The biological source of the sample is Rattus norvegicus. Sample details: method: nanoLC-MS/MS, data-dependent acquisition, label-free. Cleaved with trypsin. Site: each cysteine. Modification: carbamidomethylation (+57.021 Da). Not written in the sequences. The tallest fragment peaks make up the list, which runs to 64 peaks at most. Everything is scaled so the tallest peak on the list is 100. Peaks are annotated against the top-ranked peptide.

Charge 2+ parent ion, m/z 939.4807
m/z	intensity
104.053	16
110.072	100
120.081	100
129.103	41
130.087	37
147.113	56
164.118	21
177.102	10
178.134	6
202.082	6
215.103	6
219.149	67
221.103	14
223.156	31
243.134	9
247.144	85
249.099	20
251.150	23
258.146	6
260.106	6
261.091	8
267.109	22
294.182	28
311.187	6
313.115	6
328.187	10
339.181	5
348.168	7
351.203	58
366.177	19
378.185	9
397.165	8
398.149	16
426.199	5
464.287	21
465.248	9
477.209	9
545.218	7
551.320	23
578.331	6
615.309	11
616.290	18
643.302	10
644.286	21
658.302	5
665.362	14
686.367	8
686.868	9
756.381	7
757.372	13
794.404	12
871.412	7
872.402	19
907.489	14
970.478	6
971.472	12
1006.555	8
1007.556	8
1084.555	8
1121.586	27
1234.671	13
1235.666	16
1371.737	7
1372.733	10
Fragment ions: 104.053 [immonium M]; 110.072 [immonium H]; 120.081 [immonium F]; 129.103 [y1-H2O]; 130.087 [y1-NH3]; 147.113 [y1]; 202.082 [int NS]; 215.103 [int DV]; 219.149 [a2]; 223.156 [int HI-CO]; 243.134 [int LE]; 247.144 [b2]; 251.150 [int HI]; 258.146 [int SLG]; 261.091 [int MQ[Deamidated]]; 267.109 [int Q[Deamidated]H]; 294.182 [y2]; 328.187 [int IDV]; 351.203 [y3]; 366.177 [int HID]; 378.185 [b3]; 398.149 [int MQ[Deamidated]H]; 464.287 [y4]; 465.248 [int HIDV]; 545.218 [int FMQ[Deamidated]H]; 551.320 [y5]; 616.290 [a5]; 644.286 [b5]; 665.362 [y6]; 686.367 [y12 2+]; 686.868 [y12 2+ isotope]; 757.372 [b6]; 794.404 [y7]; 872.402 [b7]; 907.489 [y8]; 971.472 [b8]; 1006.555 [y9]; 1007.556 [y9 isotope]; 1084.555 [b9]; 1121.586 [y10]; 1234.671 [y11]; 1235.666 [y11 isotope]; 1371.737 [y12]; 1372.733 [y12 isotope]
Interpretation: VFMQ[Deamidated]HIDVLENSLGFK (secure)
Mods: deamidation on Q4
Elemental formula: C86H132N20O25S
Calculated mass: 1876.9393 Da
Intensity explained: 86%
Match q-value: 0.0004
Measured neutral mass: 1876.947 Da
Order not fixed by the main ion series: V1-F2